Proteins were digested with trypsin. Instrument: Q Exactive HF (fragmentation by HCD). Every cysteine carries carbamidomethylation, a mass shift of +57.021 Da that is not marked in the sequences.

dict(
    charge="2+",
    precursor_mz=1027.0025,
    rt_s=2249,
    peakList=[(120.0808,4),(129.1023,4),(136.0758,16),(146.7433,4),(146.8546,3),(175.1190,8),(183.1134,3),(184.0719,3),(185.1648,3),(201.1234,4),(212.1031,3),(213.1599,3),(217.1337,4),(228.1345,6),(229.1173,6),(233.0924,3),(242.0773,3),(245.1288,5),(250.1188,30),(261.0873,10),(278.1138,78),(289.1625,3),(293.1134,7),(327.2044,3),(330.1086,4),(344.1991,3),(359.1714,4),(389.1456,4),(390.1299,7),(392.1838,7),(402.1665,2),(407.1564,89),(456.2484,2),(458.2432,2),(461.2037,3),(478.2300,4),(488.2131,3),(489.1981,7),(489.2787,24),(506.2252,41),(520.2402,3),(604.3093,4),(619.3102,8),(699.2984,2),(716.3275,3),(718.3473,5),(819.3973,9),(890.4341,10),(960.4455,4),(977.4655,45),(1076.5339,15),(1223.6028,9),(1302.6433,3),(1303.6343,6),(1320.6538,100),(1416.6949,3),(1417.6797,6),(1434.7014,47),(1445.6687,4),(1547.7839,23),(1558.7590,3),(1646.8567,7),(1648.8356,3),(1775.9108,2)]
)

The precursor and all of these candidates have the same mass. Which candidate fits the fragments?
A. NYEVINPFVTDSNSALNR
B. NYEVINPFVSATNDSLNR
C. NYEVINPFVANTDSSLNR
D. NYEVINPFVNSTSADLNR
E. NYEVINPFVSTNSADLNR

B fits best. Matched b and y ions per candidate: 14 for A, 18 for B, 15 for C, 14 for D and 15 for E.

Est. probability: 99%
Assignments: 120.0808 = immonium F, 136.0758 = immonium Y, 175.1190 = y1, 183.1134 = internal SL-H2O, 185.1648 = internal VI-CO, 201.1234 = internal SL, 212.1031 = internal NP, 213.1599 = internal VI, 217.1337 = internal PF-CO, 228.1345 = internal IN, 229.1173 = internal EV, 245.1288 = internal PF, 250.1188 = a2, 261.0873 = b2-NH3, 278.1138 = b2, 289.1625 = y2, 293.1134 = internal YE, 327.2044 = internal VIN, 344.1991 = internal PFV, 359.1714 = internal NPF, 389.1456 = b3-H2O, 390.1299 = b3-NH3, 392.1838 = internal YEV, 407.1564 = b3, 456.2484 = internal EVIN, 458.2432 = internal NPFV, 478.2300 = a4, 488.2131 = b4-H2O, 489.1981 = b4-NH3, 489.2787 = y4, 506.2252 = b4, 604.3093 = y5, 619.3102 = b5, 716.3275 = b6-NH3, 718.3473 = y6, 819.3973 = y7, 890.4341 = y8, 960.4455 = b8-NH3, 977.4655 = b8, 1076.5339 = b9, 1223.6028 = y11, 1302.6433 = y12-H2O, 1303.6343 = y12-NH3, 1320.6538 = y12, 1416.6949 = y13-H2O, 1417.6797 = y13-NH3, 1434.7014 = y13, 1547.7839 = y14, 1646.8567 = y15